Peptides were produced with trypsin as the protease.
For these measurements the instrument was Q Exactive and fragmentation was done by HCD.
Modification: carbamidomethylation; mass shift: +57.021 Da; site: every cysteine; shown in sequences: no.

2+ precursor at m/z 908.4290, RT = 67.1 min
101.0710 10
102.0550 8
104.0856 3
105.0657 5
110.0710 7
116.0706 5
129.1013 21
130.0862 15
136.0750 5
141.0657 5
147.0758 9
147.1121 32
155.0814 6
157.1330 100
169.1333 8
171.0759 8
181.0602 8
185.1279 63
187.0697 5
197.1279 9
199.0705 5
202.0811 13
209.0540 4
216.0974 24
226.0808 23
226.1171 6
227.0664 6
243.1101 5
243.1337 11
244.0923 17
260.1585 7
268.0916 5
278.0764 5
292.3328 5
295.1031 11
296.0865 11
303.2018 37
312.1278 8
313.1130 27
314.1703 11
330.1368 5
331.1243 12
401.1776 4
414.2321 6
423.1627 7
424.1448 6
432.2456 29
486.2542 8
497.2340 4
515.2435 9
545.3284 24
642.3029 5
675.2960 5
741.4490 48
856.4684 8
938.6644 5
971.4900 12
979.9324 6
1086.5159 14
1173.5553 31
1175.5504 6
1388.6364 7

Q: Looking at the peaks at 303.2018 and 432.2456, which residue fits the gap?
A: gap=129.0438; residue=glutamate (E); residue mass=129.0426

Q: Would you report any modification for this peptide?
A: Affirmative: deamidation on N9.

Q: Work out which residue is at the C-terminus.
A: Lysine, i.e. K.

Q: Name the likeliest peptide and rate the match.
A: AIENSQSDN(+0.98)DPVLEGVK [very high]

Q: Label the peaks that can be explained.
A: 101.07 is Q immonium, 102.06 is E immonium, 129.10 is y1-H2O, 130.09 is y1-NH3, 147.11 is y1, 157.13 is a2, 169.13 is int. PV-CO, 185.13 is b2, 187.07 is int. EG, 197.13 is int. PV, 202.08 is int. NS, 216.10 is int. SQ, 226.08 is int. EN-H2O, 243.13 is int. IE, 244.09 is int. EN, 303.20 is y3, 312.13 is int. NSQ-H2O, 313.11 is int. ENS-H2O, 314.17 is b3, 330.14 is int. NSQ, 331.12 is int. ENS, 414.23 is y4-H2O, 432.25 is y4, 486.25 is y9++, 497.23 is b5-H2O, 515.24 is b5, 545.33 is y5, 642.30 is y12-H2O++, 741.45 is y7, 856.47 is y8, 971.49 is y9, 1086.52 is y10, 1173.56 is y11, 1388.64 is y13

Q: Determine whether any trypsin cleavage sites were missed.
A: No, none.

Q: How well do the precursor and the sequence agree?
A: Calculated m/z 908.4340 implies an error of -5.5 ppm.

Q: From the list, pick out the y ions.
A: y1, y3, y4, y5, y7, y8, y9, y10, y11 and y13.